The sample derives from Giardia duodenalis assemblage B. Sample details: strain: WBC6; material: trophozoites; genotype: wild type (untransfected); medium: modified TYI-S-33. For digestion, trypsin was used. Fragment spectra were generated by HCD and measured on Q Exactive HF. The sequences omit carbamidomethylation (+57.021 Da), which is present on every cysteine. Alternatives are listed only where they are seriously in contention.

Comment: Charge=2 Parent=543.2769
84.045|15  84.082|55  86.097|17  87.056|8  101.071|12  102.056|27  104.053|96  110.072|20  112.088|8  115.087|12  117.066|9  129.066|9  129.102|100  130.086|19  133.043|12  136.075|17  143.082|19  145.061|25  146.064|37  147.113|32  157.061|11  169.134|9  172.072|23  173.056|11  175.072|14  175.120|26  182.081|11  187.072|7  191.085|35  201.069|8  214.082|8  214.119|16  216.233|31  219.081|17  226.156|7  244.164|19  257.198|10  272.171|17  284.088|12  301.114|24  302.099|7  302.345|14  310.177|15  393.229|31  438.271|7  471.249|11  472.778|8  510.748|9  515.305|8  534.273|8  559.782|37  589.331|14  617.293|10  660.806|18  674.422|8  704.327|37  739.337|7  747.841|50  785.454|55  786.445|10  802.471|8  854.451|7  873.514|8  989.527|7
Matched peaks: Imm-E-H2O = 84.05 | Imm-K-NH3 = 84.08 | Imm-E = 102.06 | a2+ = 117.07 | Imm-Y = 136.08 | b2+ = 145.06 | y1+ = 182.08 | b3-H2O+ = 214.08 | b4-H2O+ = 301.11 | y2+ = 310.18 | y3+ = 438.27 | y8++ = 471.25 | prec-H2O++ = 534.27
Sequence: SGSSETVKKY (good, 90%)
PTMs: none; Formula: C46H76N12O18; Calculated monoisotopic mass: 1084.5401 Da; Share of listed intensity explained: 18%; Bond coverage: 4 of 9; Measured neutral mass: 1084.539 Da; Residues whose order the peaks leave open: S1-G2, S3-V7